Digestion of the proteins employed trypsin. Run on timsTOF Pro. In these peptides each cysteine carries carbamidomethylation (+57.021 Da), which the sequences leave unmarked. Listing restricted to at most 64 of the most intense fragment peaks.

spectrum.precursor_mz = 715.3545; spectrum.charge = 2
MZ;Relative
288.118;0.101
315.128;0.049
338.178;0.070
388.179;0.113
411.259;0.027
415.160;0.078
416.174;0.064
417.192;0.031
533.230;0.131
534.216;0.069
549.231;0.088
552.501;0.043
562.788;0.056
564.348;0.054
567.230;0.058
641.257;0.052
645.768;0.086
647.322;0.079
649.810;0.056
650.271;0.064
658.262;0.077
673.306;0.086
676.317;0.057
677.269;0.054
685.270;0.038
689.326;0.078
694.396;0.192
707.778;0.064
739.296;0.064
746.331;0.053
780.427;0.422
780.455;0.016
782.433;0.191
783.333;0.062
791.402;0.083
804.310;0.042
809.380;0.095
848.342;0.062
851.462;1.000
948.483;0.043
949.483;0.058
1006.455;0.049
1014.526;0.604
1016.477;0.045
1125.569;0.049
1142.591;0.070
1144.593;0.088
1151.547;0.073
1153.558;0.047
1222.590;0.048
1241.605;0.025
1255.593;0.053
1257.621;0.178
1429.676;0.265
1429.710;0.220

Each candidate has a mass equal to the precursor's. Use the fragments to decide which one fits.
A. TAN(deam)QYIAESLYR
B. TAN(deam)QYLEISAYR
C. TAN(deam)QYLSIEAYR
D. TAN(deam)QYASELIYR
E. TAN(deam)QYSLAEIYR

Choose D, TAN(deam)QYASELIYR.

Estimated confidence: high
Ion assignments: y2 (338.178), y4 (564.348), y6 (780.427), y7 (851.462), y8 (1014.526), y9 (1142.591), y10 (1257.621), b3 (288.118), b4 (416.174), b6 (650.271), b11 (1255.593), y9-NH3 (1125.569), y9-H2O^2+ (562.788), b8-H2O (848.342), a4 (388.179), internal AN(deam)Q (315.128)